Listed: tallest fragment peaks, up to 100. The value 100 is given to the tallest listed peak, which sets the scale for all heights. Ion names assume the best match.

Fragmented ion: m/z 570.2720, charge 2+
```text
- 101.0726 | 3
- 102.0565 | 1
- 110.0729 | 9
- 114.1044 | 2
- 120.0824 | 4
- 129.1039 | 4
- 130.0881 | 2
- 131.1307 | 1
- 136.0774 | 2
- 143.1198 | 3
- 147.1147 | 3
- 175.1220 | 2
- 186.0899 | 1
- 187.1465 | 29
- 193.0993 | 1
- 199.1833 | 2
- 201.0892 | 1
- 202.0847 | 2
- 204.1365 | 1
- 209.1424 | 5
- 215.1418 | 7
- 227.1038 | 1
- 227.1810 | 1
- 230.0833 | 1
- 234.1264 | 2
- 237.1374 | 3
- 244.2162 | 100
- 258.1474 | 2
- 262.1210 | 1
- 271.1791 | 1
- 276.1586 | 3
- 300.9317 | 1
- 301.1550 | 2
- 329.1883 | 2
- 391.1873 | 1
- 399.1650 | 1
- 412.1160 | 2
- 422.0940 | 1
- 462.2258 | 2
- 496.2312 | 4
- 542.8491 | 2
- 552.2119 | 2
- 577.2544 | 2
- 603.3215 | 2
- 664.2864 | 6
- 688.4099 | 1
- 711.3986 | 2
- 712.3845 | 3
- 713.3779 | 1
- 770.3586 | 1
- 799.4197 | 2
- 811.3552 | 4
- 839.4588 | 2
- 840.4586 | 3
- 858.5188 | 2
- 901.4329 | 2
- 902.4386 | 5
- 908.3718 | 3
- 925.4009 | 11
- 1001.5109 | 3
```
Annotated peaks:
* 147.1147 = y1 +K
* 276.1586 = y2 +E
* 391.1873 = y3 +D
* 462.2258 = y4 +A
* 577.2544 = y5 +D
* 664.2864 = y6 +S
* 811.3552 = y7 +F
* 925.4009 = y8 +N
* 215.1418 = b2 +TL
* 329.1883 = b3 +N
* 129.1039 = y1-18
* 130.0881 = y1-17
* 258.1474 = y2-18
* 908.3718 = y8-17
* 187.1465 = a2
* 102.0565 = imm(E)
* 120.0824 = imm(F)
Peptide: TLNFSDADEK
Estimated confidence: 0.99
Molecular formula: C48H74N12O20 | Calculated mass: 1138.5142 Da | Mass error: +13.3 ppm | Intensity explained: 31% | Measured neutral mass: 1138.529 Da

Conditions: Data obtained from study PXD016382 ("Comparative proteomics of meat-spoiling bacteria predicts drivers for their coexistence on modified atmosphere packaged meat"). The sample: material: bacterial cells; medium: meat simulation medium; time: exponential growth phase. The peptides come from proteins digested with trypsin. Acquisition details: instrument Q Exactive HF-X, fragmentation HCD.